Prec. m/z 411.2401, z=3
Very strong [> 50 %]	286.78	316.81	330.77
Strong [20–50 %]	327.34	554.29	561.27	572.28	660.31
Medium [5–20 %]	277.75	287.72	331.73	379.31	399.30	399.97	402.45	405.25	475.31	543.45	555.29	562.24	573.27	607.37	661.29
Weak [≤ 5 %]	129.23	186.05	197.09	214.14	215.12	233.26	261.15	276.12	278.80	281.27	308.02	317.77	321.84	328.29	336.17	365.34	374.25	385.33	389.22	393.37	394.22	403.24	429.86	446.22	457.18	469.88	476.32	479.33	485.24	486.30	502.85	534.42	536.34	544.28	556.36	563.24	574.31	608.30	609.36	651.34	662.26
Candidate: FKGLDVPTVQK [99%]
Formula: C57H94N14O16
Calculated monoisotopic mass: 1230.6972 Da
Mass error: +1.0 ppm
Intensity explained: 70%
Backbone bonds with an ion: 5 of 10
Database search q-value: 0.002
From protein: Uncharacterized protein (CHLRE_06g272850v5, A8HVP7)
Location: 63-73
Neutral mass: 1230.698 Da
Residues the ladder does not order: F1-K2, G3-D5, V9-K11
What each peak is:
- b2, 276.12
- y5-H2O++, 277.75
- b5++, 281.27
- y5++, 286.78
- y6-H2O++, 327.34
- b6++, 330.77
- y6++, 336.17
- y3, 374.25
- b7++, 379.31
- b8++, 429.86
- y4, 475.31
- y4 iso1, 476.32
- y5-H2O, 554.29
- y5-H2O iso1, 555.29
- b5, 561.27
- b5 iso1, 562.24
- y5, 572.28
- y5 iso1, 573.27
- b6, 660.31
- b6 iso1, 661.29

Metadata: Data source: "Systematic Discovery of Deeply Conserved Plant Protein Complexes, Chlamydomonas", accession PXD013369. Organism of origin: Chlamydomonas reinhardtii. Recorded for this sample: run type: fraction series; strain: UTEX 2337 (cell wall-less); material: whole cells; extract: nuclear extract (CelLytic PN kit); method: size exclusion fractionation (BioSep-SEC-s4000), Orbitrap Fusion; fraction: 14. The protease here was trypsin. Fragment masses are of low resolution, good to about 0.5 m/z.